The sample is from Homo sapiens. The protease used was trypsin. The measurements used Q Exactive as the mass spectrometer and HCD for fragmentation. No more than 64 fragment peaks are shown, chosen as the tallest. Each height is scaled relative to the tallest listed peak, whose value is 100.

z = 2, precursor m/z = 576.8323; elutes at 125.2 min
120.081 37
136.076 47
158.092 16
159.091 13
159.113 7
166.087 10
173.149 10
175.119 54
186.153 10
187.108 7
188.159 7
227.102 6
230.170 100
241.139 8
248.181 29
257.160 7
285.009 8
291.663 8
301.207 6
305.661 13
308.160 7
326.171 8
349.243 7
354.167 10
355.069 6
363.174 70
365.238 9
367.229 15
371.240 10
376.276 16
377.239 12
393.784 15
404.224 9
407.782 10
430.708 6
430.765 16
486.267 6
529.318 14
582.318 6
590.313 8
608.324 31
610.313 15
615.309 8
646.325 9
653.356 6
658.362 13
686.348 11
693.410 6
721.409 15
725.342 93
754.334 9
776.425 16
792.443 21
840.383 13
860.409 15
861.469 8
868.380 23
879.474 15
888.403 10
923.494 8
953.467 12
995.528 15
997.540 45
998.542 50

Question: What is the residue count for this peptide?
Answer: Length: 9 residues.

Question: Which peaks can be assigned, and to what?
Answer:
- y1, 175.119
- y8, 776.425
- b1, 377.239
- b4, 608.324
- b5, 721.409
- b6, 792.443
- b7, 879.474
- y1-NH3, 158.092
- y2-NH3, 257.160
- b4-H2O, 590.313
- b7-H2O, 861.469
- a1, 349.243
- a5, 693.410
- imm(F), 120.081
- tag ion, 230.170

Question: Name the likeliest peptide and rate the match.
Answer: [TMT6plex]-FGSSIASVR
Reliability: near certain, 99%

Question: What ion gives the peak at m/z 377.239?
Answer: At m/z 377.239 the ion is b1, which denotes the first residue (F), charge 1+.

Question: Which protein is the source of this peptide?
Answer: Integrin alpha-11 (ITGA11, Q9UKX5), residues 542 to 550.

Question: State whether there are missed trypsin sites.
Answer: No missed cleavages.